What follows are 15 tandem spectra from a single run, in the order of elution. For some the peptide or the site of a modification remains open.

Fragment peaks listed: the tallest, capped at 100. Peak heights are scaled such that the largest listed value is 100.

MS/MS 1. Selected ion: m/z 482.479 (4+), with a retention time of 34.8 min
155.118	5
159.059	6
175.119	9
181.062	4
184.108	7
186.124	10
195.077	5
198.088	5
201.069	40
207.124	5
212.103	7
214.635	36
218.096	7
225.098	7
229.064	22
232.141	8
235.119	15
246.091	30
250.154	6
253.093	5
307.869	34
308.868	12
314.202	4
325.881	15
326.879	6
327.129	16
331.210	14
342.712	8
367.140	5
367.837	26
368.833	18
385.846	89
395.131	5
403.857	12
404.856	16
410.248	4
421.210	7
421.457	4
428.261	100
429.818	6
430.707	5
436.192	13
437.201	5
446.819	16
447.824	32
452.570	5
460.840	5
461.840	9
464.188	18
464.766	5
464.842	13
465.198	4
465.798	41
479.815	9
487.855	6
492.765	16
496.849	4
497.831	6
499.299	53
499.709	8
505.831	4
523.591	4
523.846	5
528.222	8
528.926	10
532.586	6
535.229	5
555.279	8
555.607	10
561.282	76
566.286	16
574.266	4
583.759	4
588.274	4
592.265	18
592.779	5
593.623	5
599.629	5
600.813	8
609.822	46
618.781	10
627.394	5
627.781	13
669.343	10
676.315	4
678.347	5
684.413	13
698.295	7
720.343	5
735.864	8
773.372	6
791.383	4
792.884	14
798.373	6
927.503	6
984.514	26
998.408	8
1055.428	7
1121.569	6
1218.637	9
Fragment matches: no ion series assigned
Matches: no reliable match

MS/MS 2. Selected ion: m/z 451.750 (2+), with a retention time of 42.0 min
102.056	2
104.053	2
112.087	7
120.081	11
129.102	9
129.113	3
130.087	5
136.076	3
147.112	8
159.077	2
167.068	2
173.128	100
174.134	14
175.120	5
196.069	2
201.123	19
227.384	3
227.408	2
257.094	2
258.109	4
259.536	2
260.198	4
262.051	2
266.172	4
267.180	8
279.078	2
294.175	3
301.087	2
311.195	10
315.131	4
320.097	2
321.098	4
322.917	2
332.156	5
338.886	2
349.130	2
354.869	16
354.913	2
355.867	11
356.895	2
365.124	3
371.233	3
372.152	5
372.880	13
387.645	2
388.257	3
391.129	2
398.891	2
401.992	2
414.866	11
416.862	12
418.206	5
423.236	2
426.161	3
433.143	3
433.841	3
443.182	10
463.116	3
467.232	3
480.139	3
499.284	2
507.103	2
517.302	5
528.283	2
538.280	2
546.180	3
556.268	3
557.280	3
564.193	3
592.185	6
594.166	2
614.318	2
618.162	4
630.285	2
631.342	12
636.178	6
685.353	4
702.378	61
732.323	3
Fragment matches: 102.056: immonium E | 129.102: y1-H2O | 130.087: y1-NH3 | 147.112: y1 | 173.128: a2 | 174.134: a2 isotope | 201.123: b2 | 258.109: internal EQ | 260.198: y2 | 315.131: internal ANE | 371.233: y3-NH3 | 372.152: internal NEQ | 388.257: y3 | 499.284: y4-H2O | 517.302: y4 | 614.318: y5-NH3 | 631.342: y5 | 685.353: y6-NH3 | 702.378: y6
Matches:
  SLANEQIK, 95%
Molecular formula: C38H67N11O14
Monoisotopic mass: 901.4869 Da
Source protein: Pseudouridine synthase (rluD, A0A0H2ZLJ4)

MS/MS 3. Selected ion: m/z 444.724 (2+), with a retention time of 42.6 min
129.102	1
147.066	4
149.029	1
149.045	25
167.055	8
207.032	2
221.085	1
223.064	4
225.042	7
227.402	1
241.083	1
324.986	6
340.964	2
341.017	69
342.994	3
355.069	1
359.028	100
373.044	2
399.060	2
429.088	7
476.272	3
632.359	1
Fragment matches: no ion series assigned
Matches: unassigned

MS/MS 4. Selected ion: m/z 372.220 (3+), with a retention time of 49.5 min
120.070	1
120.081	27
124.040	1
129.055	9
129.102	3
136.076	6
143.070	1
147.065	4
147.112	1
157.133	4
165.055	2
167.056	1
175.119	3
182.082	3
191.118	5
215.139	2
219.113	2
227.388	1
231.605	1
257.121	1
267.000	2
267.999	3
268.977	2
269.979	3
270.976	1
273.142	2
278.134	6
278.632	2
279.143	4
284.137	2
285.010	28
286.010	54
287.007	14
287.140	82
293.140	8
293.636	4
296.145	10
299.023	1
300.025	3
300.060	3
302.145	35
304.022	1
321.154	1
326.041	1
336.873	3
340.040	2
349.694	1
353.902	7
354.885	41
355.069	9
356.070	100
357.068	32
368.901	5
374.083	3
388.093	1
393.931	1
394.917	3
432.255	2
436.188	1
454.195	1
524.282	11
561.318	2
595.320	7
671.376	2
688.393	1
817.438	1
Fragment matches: 129.102: y1-H2O | 147.112: y1 | 157.133: a2 | 595.320: b6-NH3 | 671.376: y6-NH3 | 688.393: y6 | 817.438: y7
Matches:
  AILEQGDKLK, 15%
  AIIEQGDKLK, 15%
  something unlisted, 70%
Leucine and isoleucine cannot be told apart here.

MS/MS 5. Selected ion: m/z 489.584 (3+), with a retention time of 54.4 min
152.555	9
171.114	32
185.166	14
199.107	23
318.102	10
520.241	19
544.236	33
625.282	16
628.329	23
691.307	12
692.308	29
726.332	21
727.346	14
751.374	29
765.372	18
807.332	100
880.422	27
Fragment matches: 520.241: y9++ | 625.282: y5 | 628.329: b6 | 726.332: y6
Matches:
  KVAEAELTDEAYK, 90%
Molecular formula: C64H103N15O24
Monoisotopic mass: 1465.7300 Da
Source protein: Foldase protein PrsA (prsA, Q04KU8)

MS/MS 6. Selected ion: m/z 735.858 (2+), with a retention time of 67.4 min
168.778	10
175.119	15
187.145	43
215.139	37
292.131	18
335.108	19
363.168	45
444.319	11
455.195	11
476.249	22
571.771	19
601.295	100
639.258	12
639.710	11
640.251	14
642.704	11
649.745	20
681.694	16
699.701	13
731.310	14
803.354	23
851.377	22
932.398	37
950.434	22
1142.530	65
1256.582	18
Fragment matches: 187.145: a2 | 215.139: b2 | 571.771: y10++ | 601.295: y5 | 803.354: y7 | 932.398: y8 | 1142.530: y10 | 1256.582: y11
Matches:
  TLNPLESDPQNDK, 90%
Molecular formula: C61H99N17O25
Monoisotopic mass: 1469.6998 Da
Source protein: Adhesion lipoprotein (lmb, A0A0H2ZN35)

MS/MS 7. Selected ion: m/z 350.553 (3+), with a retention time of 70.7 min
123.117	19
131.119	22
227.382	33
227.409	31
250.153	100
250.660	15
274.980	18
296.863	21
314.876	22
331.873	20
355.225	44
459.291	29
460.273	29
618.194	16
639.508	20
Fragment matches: 355.225: y6++ | 459.291: y4 | 460.273: b4-H2O
Matches:
  LQVHLAQLK, 65%
  something unlisted, 35%

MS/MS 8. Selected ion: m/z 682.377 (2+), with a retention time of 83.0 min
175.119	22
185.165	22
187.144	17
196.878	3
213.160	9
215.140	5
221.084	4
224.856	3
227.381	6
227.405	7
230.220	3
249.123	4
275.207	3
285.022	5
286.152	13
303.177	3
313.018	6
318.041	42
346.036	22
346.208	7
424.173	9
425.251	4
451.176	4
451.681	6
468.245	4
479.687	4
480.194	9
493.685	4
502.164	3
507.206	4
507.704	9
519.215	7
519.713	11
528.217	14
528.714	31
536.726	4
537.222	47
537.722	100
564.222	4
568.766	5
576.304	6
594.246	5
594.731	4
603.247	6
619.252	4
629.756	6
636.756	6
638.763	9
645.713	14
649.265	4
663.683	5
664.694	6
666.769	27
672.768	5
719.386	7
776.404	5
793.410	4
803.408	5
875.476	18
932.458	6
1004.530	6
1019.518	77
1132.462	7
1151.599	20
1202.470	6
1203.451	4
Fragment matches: 185.165: a2 | 213.160: b2 | 275.207: y2 | 576.304: y10++ | 719.386: y6 | 875.476: y8 | 1004.530: y9 | 1151.599: y10
Matches:
  VIFEGVDITDKK, 55%
  something unlisted, 45%

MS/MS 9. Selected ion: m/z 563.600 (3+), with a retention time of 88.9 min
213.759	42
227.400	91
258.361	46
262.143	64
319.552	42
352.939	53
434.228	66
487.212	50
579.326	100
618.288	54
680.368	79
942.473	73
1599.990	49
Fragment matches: 487.212: b4 | 579.326: y4 | 680.368: y5 | 942.473: y7
Matches:
  DEKNPYDFTIQYR, 90%
Molecular formula: C76H109N19O25
Monoisotopic mass: 1687.7842 Da
Source protein: Dihydrofolate reductase (dhfR, Q54801)

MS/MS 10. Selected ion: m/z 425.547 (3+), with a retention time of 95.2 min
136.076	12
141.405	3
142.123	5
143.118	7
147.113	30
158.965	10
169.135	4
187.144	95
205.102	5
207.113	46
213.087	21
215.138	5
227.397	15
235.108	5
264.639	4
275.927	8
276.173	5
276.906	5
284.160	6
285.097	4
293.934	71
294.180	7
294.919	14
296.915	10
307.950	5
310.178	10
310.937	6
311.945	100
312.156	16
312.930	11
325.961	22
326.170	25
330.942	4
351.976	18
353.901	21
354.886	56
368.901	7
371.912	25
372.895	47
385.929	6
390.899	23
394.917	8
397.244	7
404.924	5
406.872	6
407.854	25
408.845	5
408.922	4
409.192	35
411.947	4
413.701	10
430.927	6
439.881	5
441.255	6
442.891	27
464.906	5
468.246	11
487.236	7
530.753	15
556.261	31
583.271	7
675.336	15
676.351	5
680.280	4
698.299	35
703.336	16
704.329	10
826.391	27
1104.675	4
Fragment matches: no ion series assigned
Matches: no reliable match

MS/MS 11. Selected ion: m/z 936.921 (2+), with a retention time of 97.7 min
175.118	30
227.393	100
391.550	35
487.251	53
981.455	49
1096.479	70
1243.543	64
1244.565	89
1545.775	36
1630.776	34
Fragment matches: 175.118: y1 | 981.455: y9 | 1096.479: y10 | 1243.543: y11
Matches:
  NQSSNVFDASSGDLFER, 90%
Molecular formula: C78H117N23O31
Monoisotopic mass: 1871.8286 Da
Source protein: Protein-export membrane protein SecG (secG, A0A0H2ZQX6)

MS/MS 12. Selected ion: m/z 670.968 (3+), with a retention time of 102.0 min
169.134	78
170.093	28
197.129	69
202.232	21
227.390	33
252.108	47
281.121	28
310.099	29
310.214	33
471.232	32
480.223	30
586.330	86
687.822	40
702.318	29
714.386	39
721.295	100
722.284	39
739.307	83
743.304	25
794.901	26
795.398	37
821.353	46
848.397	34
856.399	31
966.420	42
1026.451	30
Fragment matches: no ion series assigned
Matches: no peptide assigned

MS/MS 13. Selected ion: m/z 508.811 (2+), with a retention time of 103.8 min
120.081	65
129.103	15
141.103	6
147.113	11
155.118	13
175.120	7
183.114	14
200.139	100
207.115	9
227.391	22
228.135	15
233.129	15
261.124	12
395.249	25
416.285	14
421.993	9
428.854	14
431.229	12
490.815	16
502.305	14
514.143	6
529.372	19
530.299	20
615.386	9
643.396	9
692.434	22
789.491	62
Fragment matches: 129.103: y1-H2O | 147.113: y1 | 200.139: a2 | 228.135: b2 | 233.129: internal PY-CO | 261.124: internal PY | 395.249: y7++ | 416.285: y4 | 431.229: internal PYIG | 529.372: y5 | 530.299: internal PYIGV | 692.434: y6 | 789.491: y7
Matches:
  NLPYIGVLK, 90%
Molecular formula: C49H81N11O12
Monoisotopic mass: 1015.6066 Da
Source protein: Hypoxanthine-guanine phosphoribosyltransferase (hpt, Q97TC4)

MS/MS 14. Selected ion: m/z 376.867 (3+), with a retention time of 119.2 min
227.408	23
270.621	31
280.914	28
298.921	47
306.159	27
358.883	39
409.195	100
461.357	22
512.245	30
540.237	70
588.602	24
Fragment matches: no ion series assigned
Matches: no confident match

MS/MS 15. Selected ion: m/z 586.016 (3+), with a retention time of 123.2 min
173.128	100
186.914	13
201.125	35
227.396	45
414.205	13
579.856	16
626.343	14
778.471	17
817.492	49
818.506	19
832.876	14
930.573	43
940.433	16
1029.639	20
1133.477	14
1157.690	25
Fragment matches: 173.128: a2 | 201.125: b2 | 778.471: y15++ | 817.492: y8 | 930.573: y9 | 1029.639: y10 | 1157.690: y11
Matches:
  TVLDGIQVIGSLVGTRK, 90%
Molecular formula: C77H138N22O24
Monoisotopic mass: 1755.0254 Da
Source protein: Alcohol dehydrogenase (SPD_0265, A0A0H2ZPZ1)

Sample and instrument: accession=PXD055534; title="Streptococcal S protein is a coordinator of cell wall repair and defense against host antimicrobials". Derived from Streptococcus pneumoniae D39. The study examines how the conserved streptococcal S protein (Ess) coordinates cell wall repair and modification in Streptococcus pneumoniae. Proteins interacting with the S protein were identified by GFP-Trap pull-down of a GFP-Ess fusion strain compared with a strain expressing GFP alone as a negative control, followed by LC-MS/MS. Conditions of this sample: strain: D39; material: cell lysate; medium: C+Y medium; time: exponential phase (OD600 0.2); extract: GFP-Trap pull-down. Cleaved with trypsin. Instrument = Orbitrap Exploris 480.